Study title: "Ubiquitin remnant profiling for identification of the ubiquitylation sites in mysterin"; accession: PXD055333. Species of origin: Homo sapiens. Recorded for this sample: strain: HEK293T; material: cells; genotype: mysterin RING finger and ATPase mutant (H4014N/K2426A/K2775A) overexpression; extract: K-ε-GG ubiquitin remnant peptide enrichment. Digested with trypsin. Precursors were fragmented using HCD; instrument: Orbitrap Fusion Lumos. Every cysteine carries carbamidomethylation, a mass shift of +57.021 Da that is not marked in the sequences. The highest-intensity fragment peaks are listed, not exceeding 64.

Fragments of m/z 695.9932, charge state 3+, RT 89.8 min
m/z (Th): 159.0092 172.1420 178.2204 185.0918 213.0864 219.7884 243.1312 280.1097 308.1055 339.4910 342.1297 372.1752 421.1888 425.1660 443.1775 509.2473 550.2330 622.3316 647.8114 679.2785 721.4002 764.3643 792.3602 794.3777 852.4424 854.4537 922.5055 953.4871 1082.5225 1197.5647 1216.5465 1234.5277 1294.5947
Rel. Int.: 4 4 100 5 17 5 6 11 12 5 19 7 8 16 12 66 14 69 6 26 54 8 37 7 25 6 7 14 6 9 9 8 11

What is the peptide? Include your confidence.
CFIEEIPDETMVIGNYR
Est. probability: 0.99
Alternative assignments: n/a

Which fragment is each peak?
509.25 y4; 622.33 y5; 721.40 y6; 852.44 y7; 953.49 y8; 1082.52 y9; 1197.56 y10; 1294.59 y11; 647.81 y11++; 308.11 b2; 421.19 b3; 550.23 b4; 679.28 b5; 792.36 b6; 1234.53 b10; 280.11 a2; 764.36 a6; 185.09 int. PD-CO; 213.09 int. PD; 342.13 int. PDE; 372.18 int. IEE; 443.18 int. PDET